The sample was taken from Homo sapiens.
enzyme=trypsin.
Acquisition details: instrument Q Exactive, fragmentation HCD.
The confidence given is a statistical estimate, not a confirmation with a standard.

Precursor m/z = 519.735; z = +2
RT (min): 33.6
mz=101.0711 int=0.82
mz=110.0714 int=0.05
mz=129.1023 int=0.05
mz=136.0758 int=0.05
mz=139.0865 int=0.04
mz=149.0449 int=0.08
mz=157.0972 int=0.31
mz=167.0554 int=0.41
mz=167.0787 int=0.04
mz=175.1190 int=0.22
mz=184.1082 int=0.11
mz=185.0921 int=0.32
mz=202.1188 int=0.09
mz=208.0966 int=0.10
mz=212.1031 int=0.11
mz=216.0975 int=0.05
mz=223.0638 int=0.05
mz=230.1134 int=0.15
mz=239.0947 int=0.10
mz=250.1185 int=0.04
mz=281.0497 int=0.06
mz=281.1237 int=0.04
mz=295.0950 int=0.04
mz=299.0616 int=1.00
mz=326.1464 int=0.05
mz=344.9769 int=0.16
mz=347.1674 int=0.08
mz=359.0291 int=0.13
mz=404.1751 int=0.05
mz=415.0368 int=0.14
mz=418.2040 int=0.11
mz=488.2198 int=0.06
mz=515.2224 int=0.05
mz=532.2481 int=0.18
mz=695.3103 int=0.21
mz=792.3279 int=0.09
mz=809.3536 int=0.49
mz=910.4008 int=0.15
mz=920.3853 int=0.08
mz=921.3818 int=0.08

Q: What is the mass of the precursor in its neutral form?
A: Neutral mass: 1037.455 Da; formula: (m/z − 1.00728) × 2.

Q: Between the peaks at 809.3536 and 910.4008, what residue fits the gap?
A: The spacing of 101.0472 matches threonine (T), whose residue mass is 101.0477.

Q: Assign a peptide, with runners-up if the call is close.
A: [Carbamidomethyl]-ATNYNAGDR [85%]

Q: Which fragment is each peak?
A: 175.1190 -> y1, 347.1674 -> y3, 418.2040 -> y4, 532.2481 -> y5, 695.3103 -> y6, 809.3536 -> y7, 910.4008 -> y8, 230.1134 -> b2, 515.2224 -> y5-NH3, 792.3279 -> y7-NH3, 212.1031 -> b2-H2O, 326.1464 -> b3-H2O, 101.0711 -> a1, 202.1188 -> a2, 216.0975 -> internal TN, 136.0758 -> imm(Y)

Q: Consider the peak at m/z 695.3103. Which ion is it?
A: What appears at m/z 695.3103 is y6, namely the last 6 residues (YNAGDR), charge 1+.

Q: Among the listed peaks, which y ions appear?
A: y1, y3, y4, y5, y6, y7 and y8.

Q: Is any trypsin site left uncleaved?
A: None present.